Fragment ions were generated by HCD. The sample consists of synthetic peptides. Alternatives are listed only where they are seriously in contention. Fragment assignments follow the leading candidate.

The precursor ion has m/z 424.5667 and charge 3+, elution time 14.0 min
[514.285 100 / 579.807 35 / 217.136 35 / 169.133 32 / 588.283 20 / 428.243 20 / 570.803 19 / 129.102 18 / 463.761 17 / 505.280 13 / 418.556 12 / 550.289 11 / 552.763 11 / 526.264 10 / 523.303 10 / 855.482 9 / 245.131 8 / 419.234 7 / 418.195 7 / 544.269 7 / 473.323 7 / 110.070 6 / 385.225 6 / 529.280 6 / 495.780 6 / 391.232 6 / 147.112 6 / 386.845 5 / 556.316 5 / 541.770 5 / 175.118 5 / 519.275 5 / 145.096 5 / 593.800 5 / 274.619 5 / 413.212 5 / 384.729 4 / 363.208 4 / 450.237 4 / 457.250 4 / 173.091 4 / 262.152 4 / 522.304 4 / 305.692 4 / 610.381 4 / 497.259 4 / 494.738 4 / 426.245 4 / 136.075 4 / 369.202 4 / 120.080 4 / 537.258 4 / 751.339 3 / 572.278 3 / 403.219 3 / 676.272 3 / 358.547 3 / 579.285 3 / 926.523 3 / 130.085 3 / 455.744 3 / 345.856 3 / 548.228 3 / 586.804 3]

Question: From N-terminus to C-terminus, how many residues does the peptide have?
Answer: 12 amino acid residues.

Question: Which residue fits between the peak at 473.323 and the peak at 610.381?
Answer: The residue mass of histidine (H) is 137.059, which matches the gap of 137.058.

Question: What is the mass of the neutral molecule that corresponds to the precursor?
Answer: Multiplying (m/z − 1.00728) by 3 gives a neutral mass of 1270.678 Da.

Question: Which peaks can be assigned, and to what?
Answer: 110.070 imm(H) | 129.102 y1-H2O+ | 130.085 y1-NH3+ | 145.096 internal-TA-CO | 147.112 y1+ | 173.091 internal-TA | 217.136 a2+ | 245.131 b2+ | 305.692 y5++ | 384.729 y7++ | 418.556 precursor-H2O+++ | 419.234 y8-H2O++ | 428.243 y8++ | 463.761 y9++ | 473.323 y4+ | 505.280 y10-H2O++ | 514.285 y10++ | 570.803 y11-H2O++ | 579.807 y11++ | 610.381 y5+ | 855.482 y8+ | 926.523 y9+

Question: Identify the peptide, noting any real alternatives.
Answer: LMTASGTHGRIK
Posterior probability: 99%

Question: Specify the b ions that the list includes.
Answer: b2.

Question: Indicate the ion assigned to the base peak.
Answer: The peak at m/z 514.285 comes from y10++, that is, the last 10 residues (TASGTHGRIK), charge 2+.

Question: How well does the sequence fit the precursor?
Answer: -2.6 ppm, based on a calculated m/z of 424.5678.

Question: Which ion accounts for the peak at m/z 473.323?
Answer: The peak at m/z 473.323 is the ion y4+, which here means the last 4 residues (GRIK), charge 1+.